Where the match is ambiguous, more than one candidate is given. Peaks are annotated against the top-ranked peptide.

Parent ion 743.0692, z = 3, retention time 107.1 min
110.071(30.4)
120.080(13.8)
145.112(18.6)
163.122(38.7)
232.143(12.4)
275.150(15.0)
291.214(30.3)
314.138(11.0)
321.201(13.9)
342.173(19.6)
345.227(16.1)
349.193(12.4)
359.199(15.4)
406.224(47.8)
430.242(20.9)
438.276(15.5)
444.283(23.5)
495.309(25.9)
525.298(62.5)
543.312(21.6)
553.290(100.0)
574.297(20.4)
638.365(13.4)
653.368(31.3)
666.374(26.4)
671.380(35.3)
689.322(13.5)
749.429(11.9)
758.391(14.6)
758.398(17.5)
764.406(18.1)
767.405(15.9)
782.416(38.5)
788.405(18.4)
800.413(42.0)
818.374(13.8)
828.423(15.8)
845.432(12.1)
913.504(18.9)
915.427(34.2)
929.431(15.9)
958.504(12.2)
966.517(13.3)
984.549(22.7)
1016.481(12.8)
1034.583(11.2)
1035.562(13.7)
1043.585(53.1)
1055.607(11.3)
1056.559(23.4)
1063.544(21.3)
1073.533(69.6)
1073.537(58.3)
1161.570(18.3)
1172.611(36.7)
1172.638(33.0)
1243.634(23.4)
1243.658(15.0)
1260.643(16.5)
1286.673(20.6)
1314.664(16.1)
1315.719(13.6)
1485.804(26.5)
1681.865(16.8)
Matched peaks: {"y3-NH3": 342.173, "a2": 345.227, "y3": 359.199, "y4": 430.242, "y6-H2O": 653.368, "y6": 671.380, "b5": 758.391, "y7-H2O": 782.416, "y7": 800.413, "b6": 845.432, "y8": 913.504, "b7": 958.504, "y9": 984.549, "b8": 1073.533, "b9": 1172.611, "b10": 1243.634, "a11": 1286.673, "b11": 1314.664, "y16-NH3": 1681.865}
Candidate: [iTRAQ4plex]-VERNDSIDVAAIEQLAPSR [firm]
Mods: an iTRAQ 4-plex tag on the N-terminus
Monoisotopic mass: 2226.1726 Da
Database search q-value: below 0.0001
Protein's organism: Acidithiobacillus ferrooxidans

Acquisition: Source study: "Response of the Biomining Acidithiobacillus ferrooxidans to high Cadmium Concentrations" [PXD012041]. The sample under study is from Acidithiobacillus ferrooxidans ATCC 53993. Experimental condition: strain: ATCC 53993; material: cells; itraq mix: control (114), adapted to 100 mM CdSO4 (115), 60 min shock in 75 mM CdSO4 (116). The proteins underwent trypsin digestion. Spectrometer: TripleTOF 5600.